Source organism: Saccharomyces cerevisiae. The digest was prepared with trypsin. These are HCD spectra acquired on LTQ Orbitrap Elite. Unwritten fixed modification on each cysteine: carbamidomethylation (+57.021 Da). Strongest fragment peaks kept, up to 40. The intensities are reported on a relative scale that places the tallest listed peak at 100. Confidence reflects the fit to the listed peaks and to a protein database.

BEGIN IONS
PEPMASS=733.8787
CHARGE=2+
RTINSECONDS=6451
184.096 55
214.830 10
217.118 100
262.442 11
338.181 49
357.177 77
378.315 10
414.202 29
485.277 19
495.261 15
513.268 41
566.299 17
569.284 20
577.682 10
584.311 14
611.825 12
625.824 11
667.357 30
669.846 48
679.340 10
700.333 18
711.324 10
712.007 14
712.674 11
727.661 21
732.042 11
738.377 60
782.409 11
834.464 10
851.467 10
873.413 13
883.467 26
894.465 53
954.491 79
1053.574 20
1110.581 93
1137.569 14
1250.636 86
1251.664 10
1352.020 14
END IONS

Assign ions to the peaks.
217.118 [y2 +PT], 782.409 [y7], 883.467 [y8 +T], 954.491 [y9 +A], 1053.574 [y10 +V], 1110.581 [y11 +G], 669.846 [y12(2+) +K[Succinyl]], 357.177 [b3 +GAK[Succinyl]], 414.202 [b4 +G], 513.268 [b5 +V], 584.311 [b6 +A], 1137.569 [b11], 569.284 [b11(2+)], 1250.636 [b12 +I], 625.824 [b12(2+)], 495.261 [b5-H2O], 566.299 [b6-H2O], 338.181 [int LSH]

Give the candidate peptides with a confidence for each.
GAK[Succinyl]GVATDLSHIPT
ID confidence: 90%

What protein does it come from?
Malate dehydrogenase, mitochondrial (MDH1, P17505), residues 53 to 66.

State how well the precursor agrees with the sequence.
m/z (calc) = 733.8779; error = +1.1 ppm.